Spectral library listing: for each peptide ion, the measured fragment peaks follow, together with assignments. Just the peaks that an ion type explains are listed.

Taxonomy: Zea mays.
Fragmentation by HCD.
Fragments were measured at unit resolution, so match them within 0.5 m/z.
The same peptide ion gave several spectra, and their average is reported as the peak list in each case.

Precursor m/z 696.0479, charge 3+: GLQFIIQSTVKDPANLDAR
120.11 42 immonium F
143.06 55 a2
171.07 32 b2
246.14 65 y2
299.06 39 b3
643.99 23 y12^2+
707.76 15 y13^2+
756.35 100 y7
757.36 35 y7 iso1
764.53 57 y14^2+
821.04 37 y15^2+
871.37 28 y8
894.64 54 y16^2+
958.60 16 y17^2+
999.45 25 y9
1000.48 14 y9 iso1
1286.65 19 y12
1287.61 11 y12 iso1
Assignment confidence: 99%

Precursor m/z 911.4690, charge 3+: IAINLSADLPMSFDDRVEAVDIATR
157.14 10 a2 or y1-H2O
175.15 6 y1
185.14 19 b2
298.30 6 b3
412.32 15 b4
413.31 5 b4 iso1
460.39 24 y4
461.28 6 y4 iso1
565.46 11 y10^2+
622.84 10 y11^2+
968.30 63 y17^2+
1025.82 31 y18^2+
1061.31 38 y19^2+
1095.81 7 y20-H2O^2+
1104.85 100 y20^2+
1161.37 34 y21^2+
1218.43 37 y22^2+
1274.92 10 y23^2+
Assignment confidence: 99%